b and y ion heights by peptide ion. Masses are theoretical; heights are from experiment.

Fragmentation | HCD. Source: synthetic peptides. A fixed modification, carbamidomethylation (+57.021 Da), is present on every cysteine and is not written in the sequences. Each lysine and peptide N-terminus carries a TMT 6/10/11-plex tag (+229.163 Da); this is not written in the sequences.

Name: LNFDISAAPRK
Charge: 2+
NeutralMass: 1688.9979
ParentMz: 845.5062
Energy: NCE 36
x: [343.254,376.276,386.256,457.297,486.314,604.366,629.430,657.872,700.467,719.393,771.504,832.477,858.536,919.509,971.620,990.546,1061.583,1086.647,1233.715,1314.737,1347.758]
intensity: [55.0,100.0,12.0,62.0,35.0,7.0,20.0,9.0,10.0,85.0,10.0,18.0,32.0,16.0,88.0,24.0,22.0,22.0,17.0,19.0,44.0]
annotation: ["b1","y1","y5^2","b2","y7^2","b3","y3","b10^2","y4","b4","y5","b5","y6","b6","y7","b7","b8","y8","y9","b10","y10"]

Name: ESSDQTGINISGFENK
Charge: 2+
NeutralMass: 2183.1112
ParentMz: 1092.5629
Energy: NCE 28
x: [359.213,376.276,446.245,490.319,533.277,619.361,648.304,766.430,776.362,823.451,877.410,910.483,913.460,934.432,1023.567,1047.516,1137.610,1161.558,1250.694,1274.643,1307.716,1361.675,1408.763,1418.696,1536.822,1565.765,1651.849,1694.807]
intensity: [21.0,23.0,10.0,33.0,9.0,19.0,100.0,9.0,21.0,25.0,23.0,52.0,3.0,14.0,15.0,37.0,44.0,23.0,6.0,31.0,22.0,14.0,13.0,3.0,31.0,4.0,3.0,5.0]
annotation: ["b1","y1","b2","y2","b3","y3","b4","y4","b5","y5","b6","y6","y15^2","b7","y7","b8","y8","b9","y9","b10","y10","b11","y11","b12","y12","b13","y13","b14"]

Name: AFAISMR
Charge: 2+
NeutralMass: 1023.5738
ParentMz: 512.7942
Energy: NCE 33
x: [175.119,301.207,306.159,393.191,448.276,506.276,519.313,577.313,632.397,719.429,724.381,850.469]
intensity: [100.0,38.0,9.0,8.0,28.0,11.0,92.0,18.0,81.0,90.0,40.0,21.0]
annotation: ["y1","b1","y2","y3","b2","y4","b3","y5","b4","b5","y6","b6"]

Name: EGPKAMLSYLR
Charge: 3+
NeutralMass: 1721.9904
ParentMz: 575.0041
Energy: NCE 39
x: [175.119,288.203,359.213,416.234,435.776,451.266,471.295,536.815,538.298,593.357,636.873,651.382,654.389,682.900,718.405,782.423,853.460,1072.623,1364.792]
intensity: [100.0,8.0,41.0,18.0,29.0,6.0,50.0,75.0,17.0,44.0,62.0,13.0,11.0,43.0,13.0,15.0,21.0,3.0,3.0]
annotation: ["y1","y2","b1","b2","b4^2","y3","b5^2","b6^2","y4","b7^2","b8^2","y5","y9^2","y10^2","b9^2","y6","y7","b6","y10"]

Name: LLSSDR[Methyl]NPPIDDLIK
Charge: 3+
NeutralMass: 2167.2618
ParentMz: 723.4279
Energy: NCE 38
x: [343.254,376.276,456.338,458.277,489.360,515.298,521.821,543.370,563.825,570.347,602.444,612.351,627.369,630.402,668.893,712.427,717.471,726.406,745.429,783.920,813.457,832.498,840.462,856.973,897.004,913.515,915.546,945.582,1029.589,1042.635,1139.687,1253.730,1451.806,1566.833,1793.001]
intensity: [59.0,100.0,31.0,49.0,41.0,75.0,9.0,13.0,10.0,88.0,73.0,3.0,2.0,8.0,6.0,60.0,72.0,85.0,58.0,84.0,5.0,26.0,21.0,17.0,11.0,26.0,3.0,9.0,9.0,25.0,39.0,5.0,4.0,6.0,2.0]
annotation: ["b1","y1","b2","b6^2","y2","b7^2","y7^2","b3","b8^2","y8^2","y3","b9^2","y9^2","b4","b10^2","y10^2","y4","b11^2","b5","b12^2","y12^2","y5","b13^2","y13^2","b14^2","y14^2","b6","y6","b7","y7","y8","y9","b11","b12","b14"]

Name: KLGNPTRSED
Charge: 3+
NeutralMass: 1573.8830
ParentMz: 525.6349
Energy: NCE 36
x: [134.045,294.218,350.760,352.664,379.270,436.292,535.342,704.321,818.364,875.385,988.469]
intensity: [6.0,32.0,19.0,5.0,20.0,100.0,25.0,36.0,6.0,20.0,16.0]
annotation: ["y1","b1^2","b2^2","y6^2","b3^2","b4^2","b6^2","y6","y7","y8","y9"]

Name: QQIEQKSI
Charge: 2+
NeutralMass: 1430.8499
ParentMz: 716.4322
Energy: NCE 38
x: [358.229,486.287,576.392,599.371,607.369,650.885,704.450,728.414,833.493,856.473,946.577,1074.636]
intensity: [93.0,100.0,38.0,49.0,43.0,29.0,39.0,56.0,55.0,41.0,39.0,38.0]
annotation: ["b1","b2","y3","b3","b6^2","b7^2","y4","b4","y5","b5","y6","y7"]

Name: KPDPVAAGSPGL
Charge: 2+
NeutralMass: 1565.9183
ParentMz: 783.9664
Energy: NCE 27
x: [189.123,286.176,373.208,430.230,501.267,533.837,569.355,572.304,587.428,597.866,641.382,689.908,718.419,768.425,799.508,980.505,995.629,1066.666,1137.703,1194.725,1281.757]
intensity: [1.0,84.0,10.0,2.0,3.0,13.0,19.0,4.0,19.0,23.0,100.0,2.0,15.0,15.0,38.0,3.0,6.0,7.0,6.0,6.0,22.0]
annotation: ["y2","y3","y4","y5","y6","b6^2","b7^2","y7","b1","b8^2","b9^2","b10^2","b11^2","y9","b3","y11","b5","b6","b7","b8","b9"]

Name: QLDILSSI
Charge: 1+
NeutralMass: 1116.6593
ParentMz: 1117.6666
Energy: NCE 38
x: [358.229,471.313,586.340,699.424,812.508,899.540]
intensity: [30.0,9.0,100.0,18.0,10.0,3.0]
annotation: ["b1","b2","b3","b4","b5","b6"]

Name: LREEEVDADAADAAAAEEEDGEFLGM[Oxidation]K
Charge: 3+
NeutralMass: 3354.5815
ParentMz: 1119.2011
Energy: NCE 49
x: [250.181,314.703,343.254,376.276,379.224,420.746,443.745,493.279,499.355,550.793,580.333,586.311,628.398,643.825,679.344,714.862,757.441,772.375,807.894,886.483,969.528,985.552,1100.578,1128.512,1171.616,1270.619,1286.643,1357.680,1388.635,1543.744]
intensity: [5.0,5.0,15.0,27.0,17.0,1.0,32.0,9.0,8.0,86.0,2.0,10.0,5.0,100.0,14.0,5.0,11.0,20.0,2.0,19.0,3.0,5.0,32.0,3.0,4.0,4.0,20.0,2.0,1.0,3.0]
annotation: ["b2^2","b3^2","b1","y1","b4^2","y5^2","b5^2","b6^2","b2","b7^2","y3","b8^2","b3","b9^2","b10^2","b11^2","b4","b12^2","b13^2","b5","y6","b6","b7","y20^2","b8","y9","b9","b10","b24^2","b12"]

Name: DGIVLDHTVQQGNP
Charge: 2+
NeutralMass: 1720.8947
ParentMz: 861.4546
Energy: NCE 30
x: [116.071,345.197,415.194,490.274,515.303,540.798,543.252,590.332,614.371,654.361,718.391,727.455,746.901,803.923,842.482,979.541,1080.589,1179.657,1307.716]
intensity: [2.0,9.0,5.0,10.0,8.0,38.0,7.0,16.0,12.0,39.0,40.0,8.0,29.0,100.0,25.0,12.0,15.0,19.0,6.0]
annotation: ["y1","b1","y4","b7^2","b3","b8^2","y5","b9^2","b4","b10^2","b11^2","b5","b12^2","b13^2","b6","b7","b8","b9","b10"]